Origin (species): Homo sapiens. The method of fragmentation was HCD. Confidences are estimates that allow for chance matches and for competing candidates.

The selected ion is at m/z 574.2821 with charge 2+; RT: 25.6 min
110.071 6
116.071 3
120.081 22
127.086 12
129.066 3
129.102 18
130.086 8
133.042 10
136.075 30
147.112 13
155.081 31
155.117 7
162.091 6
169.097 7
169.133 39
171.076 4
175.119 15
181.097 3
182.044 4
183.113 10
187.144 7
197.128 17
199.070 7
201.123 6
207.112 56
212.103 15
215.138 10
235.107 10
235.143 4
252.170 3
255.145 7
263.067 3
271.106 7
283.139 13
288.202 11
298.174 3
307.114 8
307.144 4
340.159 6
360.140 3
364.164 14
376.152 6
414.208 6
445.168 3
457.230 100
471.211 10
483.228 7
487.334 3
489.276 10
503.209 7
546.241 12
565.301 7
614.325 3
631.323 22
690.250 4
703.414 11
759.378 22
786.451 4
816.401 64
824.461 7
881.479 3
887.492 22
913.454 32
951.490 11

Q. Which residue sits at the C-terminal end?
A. Lysine, written K.

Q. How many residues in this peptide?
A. The peptide has 12 residues.

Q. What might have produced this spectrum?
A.
1) SFPGGAGPLGC(+57.02)K - 99%

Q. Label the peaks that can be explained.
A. 120.081: imm. F | 127.086: int. PG-CO | 129.066: int. GA | 129.102: y_1-H2O | 130.086: y_1-NH3 | 133.042: imm. C(cam) | 147.112: y_1 | 155.081: int. PG | 207.112: a_2 | 212.103: int. PGG | 235.107: b_2 | 283.139: int. PGGA | 307.144: y_2 | 340.159: int. PGGAG | 364.164: y_3 | 457.230: y_10^2 | 631.323: y_6 | 759.378: y_8 | 816.401: y_9 | 913.454: y_10

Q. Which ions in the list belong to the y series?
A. y1, y2, y3, y6, y8, y9 and y10.